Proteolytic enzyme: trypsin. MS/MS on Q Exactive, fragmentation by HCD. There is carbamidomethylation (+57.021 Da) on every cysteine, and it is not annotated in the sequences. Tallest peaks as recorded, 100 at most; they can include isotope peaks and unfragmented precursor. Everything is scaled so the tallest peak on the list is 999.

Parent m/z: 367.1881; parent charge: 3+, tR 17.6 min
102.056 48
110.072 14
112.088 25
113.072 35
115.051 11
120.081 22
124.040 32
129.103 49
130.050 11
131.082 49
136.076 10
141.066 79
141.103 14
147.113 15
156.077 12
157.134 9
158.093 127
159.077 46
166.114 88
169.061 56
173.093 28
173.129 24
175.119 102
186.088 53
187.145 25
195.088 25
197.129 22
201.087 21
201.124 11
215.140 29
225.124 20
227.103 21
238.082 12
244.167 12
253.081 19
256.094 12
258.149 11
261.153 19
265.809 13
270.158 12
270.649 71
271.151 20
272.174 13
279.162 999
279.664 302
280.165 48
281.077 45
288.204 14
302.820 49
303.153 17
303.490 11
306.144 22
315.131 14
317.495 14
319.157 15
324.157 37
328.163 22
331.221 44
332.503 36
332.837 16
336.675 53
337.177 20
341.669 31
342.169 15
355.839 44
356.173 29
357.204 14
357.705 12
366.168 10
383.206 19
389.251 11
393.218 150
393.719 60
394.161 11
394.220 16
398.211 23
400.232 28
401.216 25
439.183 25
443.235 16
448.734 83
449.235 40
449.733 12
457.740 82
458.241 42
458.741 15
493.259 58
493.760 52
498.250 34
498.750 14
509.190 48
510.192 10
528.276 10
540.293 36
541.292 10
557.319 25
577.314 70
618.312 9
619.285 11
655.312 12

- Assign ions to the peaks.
  175.119 y1 +R; 331.221 y2 +R; 166.114 y2++; 557.319 y4 +PE; 279.162 y4++; 336.675 y5++ +D; 393.218 y6++ +L; 457.740 y7++ +E; 493.259 y8++ +A; 186.088 b2 +NA; 315.131 b3 +E; 443.235 y3-NH3; 540.293 y4-NH3; 270.158 y4-H2O++; 270.649 y4-NH3++; 655.312 y5-NH3; 328.163 y5-NH3++; 448.734 y7-H2O++; 169.061 b2-NH3; 158.093 a2; 173.093 int AE-CO; 201.087 int AE; 227.103 int PE; 383.206 int PER; 102.056 immonium E; 112.088 immonium R-NH3; 271.151 y4-NH3++ isotope; 279.664 y4++ isotope; 280.165 y4++ 2nd isotope; 337.177 y5++ isotope; 393.719 y6++ isotope; 394.220 y6++ 2nd isotope; 449.235 y7-H2O++ isotope; 449.733 y7-H2O++ 2nd isotope; 458.241 y7++ isotope; 458.741 y7++ 2nd isotope; 493.760 y8++ isotope; 541.292 y4-NH3 isotope

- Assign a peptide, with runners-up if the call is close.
  NAELDPERR
Probability: 0.99

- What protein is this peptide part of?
  Chlorophyll a-b binding protein, chloroplastic (AXG93_2284s1010, A0A176VRB8), residues 225 to 233.